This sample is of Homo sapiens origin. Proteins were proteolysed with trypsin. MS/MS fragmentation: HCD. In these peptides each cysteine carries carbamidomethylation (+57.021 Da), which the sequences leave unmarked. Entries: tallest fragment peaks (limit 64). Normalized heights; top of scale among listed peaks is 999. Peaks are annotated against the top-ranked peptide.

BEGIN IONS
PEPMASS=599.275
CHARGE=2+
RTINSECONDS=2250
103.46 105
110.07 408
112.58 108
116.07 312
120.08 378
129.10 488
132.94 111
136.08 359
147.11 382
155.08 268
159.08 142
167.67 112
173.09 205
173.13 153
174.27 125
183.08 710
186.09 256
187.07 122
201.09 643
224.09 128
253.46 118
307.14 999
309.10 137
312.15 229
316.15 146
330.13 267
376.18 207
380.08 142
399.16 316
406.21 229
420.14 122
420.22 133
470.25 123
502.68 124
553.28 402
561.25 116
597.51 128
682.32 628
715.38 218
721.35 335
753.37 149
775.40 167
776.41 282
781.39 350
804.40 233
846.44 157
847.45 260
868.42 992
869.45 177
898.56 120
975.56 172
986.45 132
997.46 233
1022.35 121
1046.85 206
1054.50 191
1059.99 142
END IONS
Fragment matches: {"147.11": "y1 +K", "307.14": "y2 +C", "406.21": "y3 +V", "553.28": "y4 +F", "682.32": "y5 +E", "781.39": "y6 +V", "868.42": "y7 +S", "997.46": "y8 +E", "201.09": "b2 +[+42.0106]-TG", "330.13": "b3 +E", "129.10": "y1-H2O", "183.08": "b2-H2O", "116.07": "a1", "173.09": "a2", "316.15": "int(ESV)", "376.18": "int(VEF)", "120.08": "immonium F"}
Candidate: [+42.0106]-TGESVEFVCK (high)
Monoisotopic mass: 1196.5383 Da; Bonds covered: 8 of 9; From protein: Complement factor H (CFH, P08603); Organism: Homo sapiens; Residues whose order the peaks leave open: T1-G2